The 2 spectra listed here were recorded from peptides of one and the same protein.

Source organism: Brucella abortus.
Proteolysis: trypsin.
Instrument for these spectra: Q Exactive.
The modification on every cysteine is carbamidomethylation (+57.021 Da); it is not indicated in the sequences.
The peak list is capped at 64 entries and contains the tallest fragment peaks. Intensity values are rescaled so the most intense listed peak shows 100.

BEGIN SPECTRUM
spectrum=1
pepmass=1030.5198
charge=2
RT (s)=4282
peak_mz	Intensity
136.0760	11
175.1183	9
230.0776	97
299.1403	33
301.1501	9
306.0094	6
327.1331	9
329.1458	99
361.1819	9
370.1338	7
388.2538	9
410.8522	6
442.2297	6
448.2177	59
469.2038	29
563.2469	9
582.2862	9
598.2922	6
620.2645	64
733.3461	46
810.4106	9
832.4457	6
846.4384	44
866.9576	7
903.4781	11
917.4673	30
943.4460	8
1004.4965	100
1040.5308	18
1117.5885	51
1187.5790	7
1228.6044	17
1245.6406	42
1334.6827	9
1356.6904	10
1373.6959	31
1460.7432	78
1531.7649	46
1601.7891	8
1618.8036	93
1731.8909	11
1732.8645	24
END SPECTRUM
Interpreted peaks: 175.1183 = y1 +R, 361.1819 = y3 +GE, 448.2177 = y4 +S, 563.2469 = y5 +D, 620.2645 = y6 +G, 733.3461 = y7 +L, 846.4384 = y8 +L, 917.4673 = y9 +A, 1004.4965 = y10 +S, 1117.5885 = y11 +L, 1245.6406 = y12 +Q, 1373.6959 = y13 +Q, 1460.7432 = y14 +S, 1531.7649 = y15 +A, 1618.8036 = y16 +S, 1731.8909 = y17 +L, 230.0776 = b2 +DN, 329.1458 = b3 +V, 442.2297 = b4 +L, 943.4460 = b9, 1228.6044 = y12-NH3, 1356.6904 = y13-NH3, 1601.7891 = y16-NH3, 582.2862 = b6-H2O, 301.1501 = a3
Candidates:
1. DNVLSASQQLSALLGDSGER (prob. 99%)
Looks chimeric with: YYLNGIFFHAIESDGALK (2+), giving 327.1331 = b2, 388.2538 = y4, 832.4457 = y8, 903.4781 = y9, 1040.5308 = y10, 1334.6827 = y12

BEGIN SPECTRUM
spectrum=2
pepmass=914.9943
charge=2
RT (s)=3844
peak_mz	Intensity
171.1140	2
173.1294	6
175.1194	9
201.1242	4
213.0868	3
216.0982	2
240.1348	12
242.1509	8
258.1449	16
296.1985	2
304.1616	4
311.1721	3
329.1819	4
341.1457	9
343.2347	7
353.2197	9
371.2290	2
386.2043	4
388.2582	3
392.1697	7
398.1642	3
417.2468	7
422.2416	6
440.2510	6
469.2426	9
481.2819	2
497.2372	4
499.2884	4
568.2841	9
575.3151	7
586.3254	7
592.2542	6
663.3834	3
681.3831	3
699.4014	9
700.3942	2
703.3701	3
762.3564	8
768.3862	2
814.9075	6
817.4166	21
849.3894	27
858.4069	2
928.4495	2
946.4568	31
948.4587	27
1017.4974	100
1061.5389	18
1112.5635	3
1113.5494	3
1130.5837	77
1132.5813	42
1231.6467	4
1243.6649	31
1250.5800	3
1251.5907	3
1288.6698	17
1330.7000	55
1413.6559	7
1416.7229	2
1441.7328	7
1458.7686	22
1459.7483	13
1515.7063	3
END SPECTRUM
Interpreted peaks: 175.1194 = y1 +R, 304.1616 = y2 +E, 417.2468 = y3 +L, 575.3151 = y5 +SA, 703.3701 = y6 +Q, 817.4166 = y7 +N, 946.4568 = y8 +E, 1017.4974 = y9 +A, 1130.5837 = y10 +I, 1243.6649 = y11 +L, 1330.7000 = y12 +S, 1458.7686 = y13 +Q, 171.1140 = b2 +IG, 258.1449 = b3 +S, 371.2290 = b4 +L, 499.2884 = b5 +Q, 586.3254 = b6 +S, 699.4014 = b7 +L, 928.4495 = y8-H2O, 1112.5635 = y10-H2O, 1113.5494 = y10-NH3, 1441.7328 = y13-NH3, 240.1348 = b3-H2O, 353.2197 = b4-H2O, 481.2819 = b5-H2O, 343.2347 = a4, 216.0982 = internal QS, 242.1509 = internal LQ, 311.1721 = internal SLQ-H2O, 329.1819 = internal SLQ, 386.2043 = internal GSLQ
Candidates:
1. IGSLQSLIAENQSALER (prob. 99%)
Looks chimeric with: LSPDQGVAIVSGIAEGCR (2+), giving 201.1242 = b2, 392.1697 = y3, 592.2542 = y5, 762.3564 = y7, 768.3862 = b8, 849.3894 = y8, 948.4587 = y9, 1061.5389 = y10, 1132.5813 = y11, 1231.6467 = y12, 1288.6698 = y13, 1416.7229 = y14

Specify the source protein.
Kinesin (BruAb1_1029, Q57DA5).